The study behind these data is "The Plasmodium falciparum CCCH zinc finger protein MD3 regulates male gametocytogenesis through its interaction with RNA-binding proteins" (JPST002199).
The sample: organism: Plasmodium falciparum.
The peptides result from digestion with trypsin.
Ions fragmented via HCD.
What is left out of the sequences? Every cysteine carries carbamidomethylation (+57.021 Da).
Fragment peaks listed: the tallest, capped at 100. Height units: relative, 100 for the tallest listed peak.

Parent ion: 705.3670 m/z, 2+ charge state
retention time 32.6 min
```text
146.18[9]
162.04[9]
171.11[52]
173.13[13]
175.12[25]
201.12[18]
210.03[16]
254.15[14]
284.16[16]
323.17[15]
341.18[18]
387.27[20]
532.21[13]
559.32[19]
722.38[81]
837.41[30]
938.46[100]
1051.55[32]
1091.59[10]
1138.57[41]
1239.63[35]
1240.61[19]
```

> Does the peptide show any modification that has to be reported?
No, none to report.

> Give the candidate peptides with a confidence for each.
AVTSLTDYGDVIR
Confidence: confident

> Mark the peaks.
- b2, 171.11
- int VT-CO, 173.13
- y1, 175.12
- int VT, 201.12
- b3-H2O, 254.15
- b4-H2O, 341.18
- y3, 387.27
- y5, 559.32
- y6, 722.38
- y7, 837.41
- y8, 938.46
- y9, 1051.55
- y10, 1138.57
- y11, 1239.63

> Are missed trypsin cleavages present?
No missed sites.

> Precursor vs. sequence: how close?
The m/z calculates to 705.3672, so the error is -0.3 ppm.

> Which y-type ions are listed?
y1, y3, y5, y6, y7, y8, y9, y10 and y11.